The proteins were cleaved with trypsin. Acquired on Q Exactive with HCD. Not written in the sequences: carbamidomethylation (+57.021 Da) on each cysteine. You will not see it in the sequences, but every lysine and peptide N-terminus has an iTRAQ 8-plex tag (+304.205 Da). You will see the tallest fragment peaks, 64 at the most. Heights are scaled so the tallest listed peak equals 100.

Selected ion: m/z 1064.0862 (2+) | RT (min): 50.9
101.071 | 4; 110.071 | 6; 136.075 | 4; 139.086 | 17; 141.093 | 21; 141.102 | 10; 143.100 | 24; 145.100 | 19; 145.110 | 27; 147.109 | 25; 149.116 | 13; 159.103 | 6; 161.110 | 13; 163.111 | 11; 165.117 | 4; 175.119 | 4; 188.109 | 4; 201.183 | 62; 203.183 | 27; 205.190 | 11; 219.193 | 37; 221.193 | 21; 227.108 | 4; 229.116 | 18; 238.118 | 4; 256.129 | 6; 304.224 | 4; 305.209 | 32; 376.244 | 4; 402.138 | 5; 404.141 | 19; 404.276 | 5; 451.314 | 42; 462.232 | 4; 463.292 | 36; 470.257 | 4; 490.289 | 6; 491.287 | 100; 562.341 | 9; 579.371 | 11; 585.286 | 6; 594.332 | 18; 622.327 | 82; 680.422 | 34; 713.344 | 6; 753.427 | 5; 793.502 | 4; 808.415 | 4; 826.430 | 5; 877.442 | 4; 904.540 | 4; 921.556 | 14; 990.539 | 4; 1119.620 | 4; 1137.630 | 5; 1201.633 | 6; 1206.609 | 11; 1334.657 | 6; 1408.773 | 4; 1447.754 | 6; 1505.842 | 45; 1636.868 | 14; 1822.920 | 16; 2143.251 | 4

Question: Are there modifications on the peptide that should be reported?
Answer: Yes. Present: deamidation on N8.

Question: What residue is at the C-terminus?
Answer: K, that is, lysine.

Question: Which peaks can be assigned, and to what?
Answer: 451.314: y(1) | 579.371: y(2) | 680.422: y(3) | 793.502: y(4) | 921.556: y(5) | 1137.630: y(7) | 1408.773: y(10) | 1505.842: y(11) | 753.427: y(11) 2+ | 1636.868: y(12) | 491.287: b(1) | 622.327: b(2) | 877.442: b(5) | 990.539: b(6) | 1206.609: b(8) | 1334.657: b(9) | 1447.754: b(10) | 562.341: y(2)-NH3 | 904.540: y(5)-NH3 | 1119.620: y(7)-H2O | 463.292: a(1) | 594.332: a(2) | 238.118: internal-PGT-H2O | 256.129: internal-PGT | 470.257: internal-PGTLT | 585.286: internal-PGTLTN(deam) | 101.071: Q immonium | 305.209: intact tag

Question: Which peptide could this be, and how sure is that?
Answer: WMPGTLTN(deam)QITQK (0.99)

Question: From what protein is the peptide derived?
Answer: 40S ribosomal protein SA (PCOR1329_LOCUS17109, A0ABN9R2S4, Prorocentrum cordatum), residues 596 to 608 (shared; other genes: 4).

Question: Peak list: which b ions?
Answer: b1, b2, b5, b6, b8, b9 and b10.

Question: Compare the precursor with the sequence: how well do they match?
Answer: Expected m/z 1064.0900; deviation -3.6 ppm.